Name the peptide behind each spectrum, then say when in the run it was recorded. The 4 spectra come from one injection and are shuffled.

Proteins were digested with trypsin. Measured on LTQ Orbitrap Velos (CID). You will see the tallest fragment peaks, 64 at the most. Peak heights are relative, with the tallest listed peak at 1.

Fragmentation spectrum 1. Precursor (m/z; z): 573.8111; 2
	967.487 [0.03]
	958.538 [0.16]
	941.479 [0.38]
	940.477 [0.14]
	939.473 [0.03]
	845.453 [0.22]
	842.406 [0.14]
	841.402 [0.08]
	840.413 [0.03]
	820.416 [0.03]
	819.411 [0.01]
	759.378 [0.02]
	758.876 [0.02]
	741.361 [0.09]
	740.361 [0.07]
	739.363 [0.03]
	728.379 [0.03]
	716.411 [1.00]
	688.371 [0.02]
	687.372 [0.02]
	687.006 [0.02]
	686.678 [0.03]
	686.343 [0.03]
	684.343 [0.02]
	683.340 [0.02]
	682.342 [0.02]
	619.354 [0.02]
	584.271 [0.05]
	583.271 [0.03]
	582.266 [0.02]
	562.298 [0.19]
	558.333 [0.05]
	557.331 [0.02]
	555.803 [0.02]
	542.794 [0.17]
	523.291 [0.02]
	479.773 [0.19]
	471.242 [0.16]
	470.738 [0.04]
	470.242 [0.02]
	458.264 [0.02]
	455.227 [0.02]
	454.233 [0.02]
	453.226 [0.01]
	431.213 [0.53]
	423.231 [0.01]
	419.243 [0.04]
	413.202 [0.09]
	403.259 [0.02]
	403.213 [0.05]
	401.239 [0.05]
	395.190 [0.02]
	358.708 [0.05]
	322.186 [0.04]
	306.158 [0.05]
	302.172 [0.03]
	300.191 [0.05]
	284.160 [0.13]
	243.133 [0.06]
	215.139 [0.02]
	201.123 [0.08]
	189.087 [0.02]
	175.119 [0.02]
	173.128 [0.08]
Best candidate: TSLEPSLIMR, secure
Interpreted peaks:
- y6, 716.411
- b4, 431.213
- y7, 845.453
- y8(2+), 479.773
- y8, 958.538
- b3-H2O, 284.160
- b4-H2O, 413.202
- int SL, 201.123
- int SL-CO, 173.128
- int LE, 243.133
- y2, 306.158
- y6(2+), 358.708
- y3, 419.243
- b3, 302.172
- b7, 728.379
- y9(2+), 523.291
- y1, 175.119
- b2, 189.087
- y5, 619.354
- int LE-CO, 215.139
- y7(2+), 423.231
Recorded at 64.7 min

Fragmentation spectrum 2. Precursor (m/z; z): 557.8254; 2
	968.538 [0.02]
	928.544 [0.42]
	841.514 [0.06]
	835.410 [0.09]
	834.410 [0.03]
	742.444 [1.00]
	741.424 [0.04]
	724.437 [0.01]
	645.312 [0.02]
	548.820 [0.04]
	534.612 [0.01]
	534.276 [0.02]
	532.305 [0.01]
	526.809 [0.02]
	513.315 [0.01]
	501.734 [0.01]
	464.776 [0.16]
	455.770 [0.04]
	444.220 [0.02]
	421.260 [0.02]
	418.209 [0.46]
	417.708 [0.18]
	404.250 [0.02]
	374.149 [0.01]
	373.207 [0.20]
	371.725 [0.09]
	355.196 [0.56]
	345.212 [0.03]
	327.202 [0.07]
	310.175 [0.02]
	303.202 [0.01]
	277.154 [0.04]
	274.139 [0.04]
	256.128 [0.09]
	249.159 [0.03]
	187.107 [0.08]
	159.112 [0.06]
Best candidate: SVSVPLQTGVK, secure
Interpreted peaks:
- y7, 742.444
- b4-H2O, 355.196
- y9, 928.544
- b4, 373.207
- y9(2+), 464.776
- b3-H2O, 256.128
- y7(2+), 371.725
- b2, 187.107
- y8, 841.514
- a2, 159.112
- b3, 274.139
- p-H2O(2+), 548.820
- y9-H2O(2+), 455.770
- a4, 345.212
- y4, 404.250
- b10, 968.538
- y8(2+), 421.260
- y5, 532.305
- y7-H2O, 724.437
- y3, 303.202
Recorded at 49.5 min

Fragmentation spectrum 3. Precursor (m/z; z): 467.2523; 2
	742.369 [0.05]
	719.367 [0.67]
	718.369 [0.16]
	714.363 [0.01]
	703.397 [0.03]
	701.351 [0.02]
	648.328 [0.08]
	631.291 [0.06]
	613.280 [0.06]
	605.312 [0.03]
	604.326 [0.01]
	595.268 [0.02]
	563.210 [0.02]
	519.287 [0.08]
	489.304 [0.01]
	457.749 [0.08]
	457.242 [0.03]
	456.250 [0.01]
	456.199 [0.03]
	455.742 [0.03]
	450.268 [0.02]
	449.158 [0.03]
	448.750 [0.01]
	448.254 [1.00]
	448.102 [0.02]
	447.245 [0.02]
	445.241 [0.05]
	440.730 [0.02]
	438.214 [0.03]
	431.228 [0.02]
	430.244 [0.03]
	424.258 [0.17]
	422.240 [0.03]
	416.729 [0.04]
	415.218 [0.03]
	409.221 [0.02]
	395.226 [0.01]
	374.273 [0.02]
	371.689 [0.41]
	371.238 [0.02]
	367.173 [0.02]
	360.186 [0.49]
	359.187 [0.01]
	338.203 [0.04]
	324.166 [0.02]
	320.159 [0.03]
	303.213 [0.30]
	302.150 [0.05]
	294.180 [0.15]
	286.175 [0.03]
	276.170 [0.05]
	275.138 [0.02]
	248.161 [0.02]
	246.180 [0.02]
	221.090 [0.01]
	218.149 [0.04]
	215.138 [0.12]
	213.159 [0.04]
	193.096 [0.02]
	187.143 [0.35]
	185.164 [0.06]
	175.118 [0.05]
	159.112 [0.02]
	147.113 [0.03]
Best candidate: TIAESEKR, secure
Interpreted peaks:
- y6, 719.367
- y6(2+), 360.186
- a2, 187.143
- y2, 303.213
- b2, 215.138
- y5, 648.328
- y4, 519.287
- b6-H2O, 613.280
- b6, 631.291
- y1, 175.118
- y7(2+), 416.729
- b3, 286.175
- b4, 415.218
- y6-H2O, 701.351
Recorded at 21.5 min

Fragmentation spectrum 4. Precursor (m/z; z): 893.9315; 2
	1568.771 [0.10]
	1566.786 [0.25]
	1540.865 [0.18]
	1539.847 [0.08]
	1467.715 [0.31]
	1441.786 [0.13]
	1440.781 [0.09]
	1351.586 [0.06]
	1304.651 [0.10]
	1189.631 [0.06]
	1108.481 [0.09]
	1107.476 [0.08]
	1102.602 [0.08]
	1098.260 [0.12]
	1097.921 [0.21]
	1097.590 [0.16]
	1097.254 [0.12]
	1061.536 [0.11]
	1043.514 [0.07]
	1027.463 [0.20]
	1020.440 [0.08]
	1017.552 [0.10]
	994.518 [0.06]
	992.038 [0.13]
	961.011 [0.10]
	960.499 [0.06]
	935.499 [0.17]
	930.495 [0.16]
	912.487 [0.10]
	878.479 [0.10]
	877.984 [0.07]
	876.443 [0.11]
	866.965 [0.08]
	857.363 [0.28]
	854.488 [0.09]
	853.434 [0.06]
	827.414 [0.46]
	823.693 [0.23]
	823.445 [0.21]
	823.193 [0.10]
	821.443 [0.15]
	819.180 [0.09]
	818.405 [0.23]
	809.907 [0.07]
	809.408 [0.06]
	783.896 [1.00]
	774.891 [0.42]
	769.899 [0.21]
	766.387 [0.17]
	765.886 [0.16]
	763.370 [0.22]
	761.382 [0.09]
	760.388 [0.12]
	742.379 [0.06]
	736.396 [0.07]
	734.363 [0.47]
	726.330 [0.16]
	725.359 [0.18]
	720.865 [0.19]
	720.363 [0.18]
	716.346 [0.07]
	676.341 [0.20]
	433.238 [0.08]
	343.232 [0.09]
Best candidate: STVDMLLGIMKDYVSD, secure
Interpreted peaks:
- b14(2+), 783.896
- b13(2+), 734.363
- b15(2+), 827.414
- b14-H2O(2+), 774.891
- b13, 1467.715
- y7, 857.363
- b14, 1566.786
- b15-H2O(2+), 818.405
- y9, 1027.463
- b13-H2O(2+), 725.359
- y6, 726.330
- b9, 930.495
- b7, 760.388
- b10, 1061.536
- b12, 1304.651
- b9-H2O, 912.487
- b10-H2O, 1043.514
- b7-H2O, 742.379
- b11, 1189.631
Recorded at 114.0 min